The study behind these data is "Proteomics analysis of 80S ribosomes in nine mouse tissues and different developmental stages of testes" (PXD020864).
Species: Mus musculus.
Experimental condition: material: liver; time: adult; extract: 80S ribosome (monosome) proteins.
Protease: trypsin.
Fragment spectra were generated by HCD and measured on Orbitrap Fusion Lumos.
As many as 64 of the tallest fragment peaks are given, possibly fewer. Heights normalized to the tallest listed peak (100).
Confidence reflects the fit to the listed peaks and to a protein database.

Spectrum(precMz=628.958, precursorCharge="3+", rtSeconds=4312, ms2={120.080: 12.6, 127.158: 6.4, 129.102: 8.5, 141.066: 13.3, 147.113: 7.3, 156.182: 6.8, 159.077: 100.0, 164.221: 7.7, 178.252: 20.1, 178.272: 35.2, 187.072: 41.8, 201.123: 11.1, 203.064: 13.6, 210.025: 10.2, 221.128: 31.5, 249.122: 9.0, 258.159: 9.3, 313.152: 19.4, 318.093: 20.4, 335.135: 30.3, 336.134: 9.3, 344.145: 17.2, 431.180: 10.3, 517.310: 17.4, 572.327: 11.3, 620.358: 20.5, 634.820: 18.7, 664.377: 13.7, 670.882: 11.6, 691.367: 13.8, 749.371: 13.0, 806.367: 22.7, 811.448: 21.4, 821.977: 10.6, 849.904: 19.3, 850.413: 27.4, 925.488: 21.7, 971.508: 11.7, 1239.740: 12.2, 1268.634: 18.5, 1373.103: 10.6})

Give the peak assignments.
147.113 [y1 +K], 517.310 [y4 +NQK], 664.377 [y5 +F], 811.448 [y6 +F], 925.488 [y7 +N], 1268.634 [y10 +DDL], 634.820 [y10 2+], 691.367 [y11 2+ +L], 849.904 [y14 2+ +SDD], 187.072 [b2 +DA], 129.102 [y1-H2O], 159.077 [a2], 318.093 [SDD internal], 344.145 [DDL internal], 431.180 [SDDL internal], 120.080 [imm(F)]

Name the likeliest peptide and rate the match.
DASDDLDDLNFFNQKK - 0.99

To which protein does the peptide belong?
Eukaryotic translation initiation factor 2 subunit 2 (Eif2s2, Q99L45), residues 65 to 80.

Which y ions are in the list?
y1, y4, y5, y6, y7, y10, y11 and y14.

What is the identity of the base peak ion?
It is a2 at m/z 159.077: the first 2 residues (DA), charge 1+, minus CO.